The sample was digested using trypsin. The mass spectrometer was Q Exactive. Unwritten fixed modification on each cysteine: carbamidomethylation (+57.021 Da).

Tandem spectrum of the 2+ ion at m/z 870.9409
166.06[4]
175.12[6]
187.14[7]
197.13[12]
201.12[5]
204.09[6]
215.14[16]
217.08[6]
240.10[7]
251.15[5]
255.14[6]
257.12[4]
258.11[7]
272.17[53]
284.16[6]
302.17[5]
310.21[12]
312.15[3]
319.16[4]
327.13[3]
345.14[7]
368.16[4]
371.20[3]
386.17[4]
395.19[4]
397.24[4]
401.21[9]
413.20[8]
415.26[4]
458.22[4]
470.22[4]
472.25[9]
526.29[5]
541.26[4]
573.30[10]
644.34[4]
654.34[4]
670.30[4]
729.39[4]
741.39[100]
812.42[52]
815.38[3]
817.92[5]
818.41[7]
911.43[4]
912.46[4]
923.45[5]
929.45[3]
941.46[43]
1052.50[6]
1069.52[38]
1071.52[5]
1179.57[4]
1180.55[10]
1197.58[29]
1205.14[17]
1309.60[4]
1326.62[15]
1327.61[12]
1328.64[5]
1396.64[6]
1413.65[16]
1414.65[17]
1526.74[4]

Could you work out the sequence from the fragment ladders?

From precursor m/z 870.9409 and charge 2+, the neutral mass comes to 1739.867 Da.

y series read C-terminus first; origin at water plus a proton (19.018):
y1 175.12: +156.10 = R
y2 272.17: +97.05 = P
y3 401.21: +129.04 = E
y4 472.25: +71.04 = A
y5 573.30: +101.05 = T
y6 644.34: +71.04 = A
y7 741.39: +97.05 = P
y8 812.42: +71.03 = A
y9 941.46: +129.04 = E
y10 1069.52: +128.06 = Q
y11 1197.58: +128.06 = Q
y12 1326.62: +129.04 = E
y13 1413.65: +87.03 = S
y14 1526.74: +113.09 = L/I
Beyond the last y ion, up to the whole peptide (MH+): 214.13 = a gap that fits L/I + T (order open)

Beginning at a proton (1.007), read the b ions from the N-terminus:
b2 215.14: +214.13 = a gap that fits L/I + T (order open)
b4 415.26: +200.12 = a gap that fits L/I + S, or T + V (order open)
b? 929.45: +514.19 = an unread stretch

That gives (214.13 Da)LSEQQEAPATAEPR; these steps do not settle the rest. Each L may be isoleucine.

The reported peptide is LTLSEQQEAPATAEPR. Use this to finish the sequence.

214.13 Da is LT, whose residues add up to 214.132.
Peptide mass: 1739.869 Da (calculated).

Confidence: 99%
Peaks accounted for: 175.12 (y(1)), 187.14 (a(2)), 197.13 (b(2)-H2O), 201.12 (LS internal), 215.14 (b(2)), 217.08 (SE internal), 240.10 (EQ-H2O internal), 255.14 (y(2)-NH3), 257.12 (QQ internal), 258.11 (EQ internal), 272.17 (y(2)), 284.16 (TLS-H2O internal), 302.17 (TLS internal), 310.21 (b(3)-H2O), 327.13 (SEQ-H2O internal), 345.14 (SEQ internal), 368.16 (EQQ-H2O internal), 386.17 (EQQ internal), 397.24 (b(4)-H2O), 401.21 (y(3)), 415.26 (b(4)), 458.22 (LSEQ internal), 470.22 (PATAE internal), 472.25 (y(4)), 526.29 (b(5)-H2O), 573.30 (y(5)), 644.34 (y(6)), 654.34 (b(6)-H2O), 741.39 (y(7)), 812.42 (y(8)), 911.43 (b(8)-H2O), 923.45 (y(9)-H2O), 929.45 (b(8)), 941.46 (y(9)), 1052.50 (y(10)-NH3), 1069.52 (y(10)), 1179.57 (y(11)-H2O), 1180.55 (y(11)-NH3), 1197.58 (y(11)), 1309.60 (y(12)-NH3), 1326.62 (y(12)), 1396.64 (y(13)-NH3), 1413.65 (y(13)), 1414.65 (y(13) iso1), 1526.74 (y(14))